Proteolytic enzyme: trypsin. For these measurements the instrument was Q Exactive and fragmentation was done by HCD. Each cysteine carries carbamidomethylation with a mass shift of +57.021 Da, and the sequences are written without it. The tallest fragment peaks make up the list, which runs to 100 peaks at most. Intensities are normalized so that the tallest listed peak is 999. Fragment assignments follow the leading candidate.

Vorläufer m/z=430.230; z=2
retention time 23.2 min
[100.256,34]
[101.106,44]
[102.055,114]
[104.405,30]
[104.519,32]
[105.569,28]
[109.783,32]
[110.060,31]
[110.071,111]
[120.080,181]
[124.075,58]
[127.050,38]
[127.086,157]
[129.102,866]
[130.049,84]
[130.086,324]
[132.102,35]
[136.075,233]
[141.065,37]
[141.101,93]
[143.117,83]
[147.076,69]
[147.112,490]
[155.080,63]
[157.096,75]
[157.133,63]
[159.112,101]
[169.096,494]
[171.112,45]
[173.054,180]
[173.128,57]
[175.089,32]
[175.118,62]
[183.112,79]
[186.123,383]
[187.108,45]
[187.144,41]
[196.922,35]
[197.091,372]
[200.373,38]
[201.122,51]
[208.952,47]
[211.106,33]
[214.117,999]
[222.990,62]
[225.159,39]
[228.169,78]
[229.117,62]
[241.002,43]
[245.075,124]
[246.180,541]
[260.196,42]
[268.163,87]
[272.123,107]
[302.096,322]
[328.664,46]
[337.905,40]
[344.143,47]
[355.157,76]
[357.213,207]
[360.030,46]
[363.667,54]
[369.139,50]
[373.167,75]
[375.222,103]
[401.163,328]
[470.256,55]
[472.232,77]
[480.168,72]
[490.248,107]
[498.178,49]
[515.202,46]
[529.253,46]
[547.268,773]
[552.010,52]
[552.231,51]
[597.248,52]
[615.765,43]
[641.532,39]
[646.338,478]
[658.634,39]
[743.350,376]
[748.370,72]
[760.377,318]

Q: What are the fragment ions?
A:
m/z 147.112: y1
m/z 246.180: y2
m/z 375.222: y3
m/z 490.248: y4
m/z 547.268: y5
m/z 646.338: y6
m/z 760.377: y7
m/z 214.117: b2
m/z 129.102: y1-H2O
m/z 130.086: y1-NH3
m/z 228.169: y2-H2O
m/z 357.213: y3-H2O
m/z 529.253: y5-H2O
m/z 743.350: y7-NH3
m/z 197.091: b2-NH3
m/z 597.248: b6-NH3
m/z 186.123: a2
m/z 157.096: int(VG)
m/z 173.054: int(GD)
m/z 201.122: int(EV-CO)
m/z 211.106: int(EV-H2O)
m/z 229.117: int(EV)
m/z 245.075: int(DE)
m/z 272.123: int(VGD)
m/z 302.096: int(GDE)
m/z 344.143: int(DEV)
m/z 401.163: int(VGDE)
m/z 101.106: K immonium
m/z 102.055: E immonium

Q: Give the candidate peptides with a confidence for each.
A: VNVGDEVK (firm, 99%)

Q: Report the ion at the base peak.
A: m/z 214.117 is labelled b2, which refers to the first 2 residues (VN), charge 1+.

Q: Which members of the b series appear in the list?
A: b2.